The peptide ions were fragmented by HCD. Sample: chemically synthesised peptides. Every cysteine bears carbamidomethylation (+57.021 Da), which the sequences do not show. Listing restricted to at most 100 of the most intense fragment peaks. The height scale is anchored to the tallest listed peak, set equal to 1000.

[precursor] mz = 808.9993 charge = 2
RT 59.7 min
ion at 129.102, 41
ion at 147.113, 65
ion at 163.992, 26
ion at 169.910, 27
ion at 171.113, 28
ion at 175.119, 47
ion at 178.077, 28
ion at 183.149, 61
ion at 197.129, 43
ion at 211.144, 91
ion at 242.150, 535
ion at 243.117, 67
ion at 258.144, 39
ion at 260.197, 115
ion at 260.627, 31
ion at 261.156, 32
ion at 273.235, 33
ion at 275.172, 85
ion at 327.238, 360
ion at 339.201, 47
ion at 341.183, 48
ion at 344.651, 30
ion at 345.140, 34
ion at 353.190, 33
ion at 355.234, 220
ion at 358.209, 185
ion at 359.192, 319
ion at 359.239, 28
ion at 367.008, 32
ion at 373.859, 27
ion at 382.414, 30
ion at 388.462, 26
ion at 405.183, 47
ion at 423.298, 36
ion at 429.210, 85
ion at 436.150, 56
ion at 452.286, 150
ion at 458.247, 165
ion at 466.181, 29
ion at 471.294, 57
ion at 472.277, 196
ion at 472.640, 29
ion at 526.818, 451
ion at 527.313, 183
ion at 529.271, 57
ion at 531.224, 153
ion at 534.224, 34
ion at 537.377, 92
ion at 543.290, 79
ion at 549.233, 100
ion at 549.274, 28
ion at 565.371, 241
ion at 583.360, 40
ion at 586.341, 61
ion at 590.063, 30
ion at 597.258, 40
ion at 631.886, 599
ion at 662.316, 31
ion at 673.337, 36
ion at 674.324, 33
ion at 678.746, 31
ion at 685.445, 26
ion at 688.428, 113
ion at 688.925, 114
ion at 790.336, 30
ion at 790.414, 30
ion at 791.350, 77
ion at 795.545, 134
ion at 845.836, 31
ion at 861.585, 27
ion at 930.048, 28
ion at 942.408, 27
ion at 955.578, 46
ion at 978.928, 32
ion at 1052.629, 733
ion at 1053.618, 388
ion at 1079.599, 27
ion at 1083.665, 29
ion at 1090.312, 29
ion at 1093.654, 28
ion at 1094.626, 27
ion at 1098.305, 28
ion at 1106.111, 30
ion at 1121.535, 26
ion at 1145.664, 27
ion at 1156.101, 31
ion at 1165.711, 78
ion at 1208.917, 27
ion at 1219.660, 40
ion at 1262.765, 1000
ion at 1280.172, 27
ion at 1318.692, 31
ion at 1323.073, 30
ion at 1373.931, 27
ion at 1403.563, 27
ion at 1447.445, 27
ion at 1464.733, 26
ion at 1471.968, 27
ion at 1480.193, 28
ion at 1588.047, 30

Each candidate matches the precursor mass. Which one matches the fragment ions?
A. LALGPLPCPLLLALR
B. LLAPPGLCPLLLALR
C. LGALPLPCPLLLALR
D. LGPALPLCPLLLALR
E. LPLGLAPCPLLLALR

C.

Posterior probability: 0.99
Annotated peaks: b2 171.113, y1 175.119, int. LP-CO 183.149, int. LP 211.144, b3 242.150, a4 327.238, int. GALP 339.201, b4 355.234, y3 359.239, b5 452.286, y9++ 526.818, a6 537.377, b6 565.371, y10++ 583.360, y11++ 631.886, y12++ 688.428, y12++ iso1 688.925, y7 795.545, y8 955.578, y9 1052.629, b11 1145.664, y10 1165.711, y11 1262.765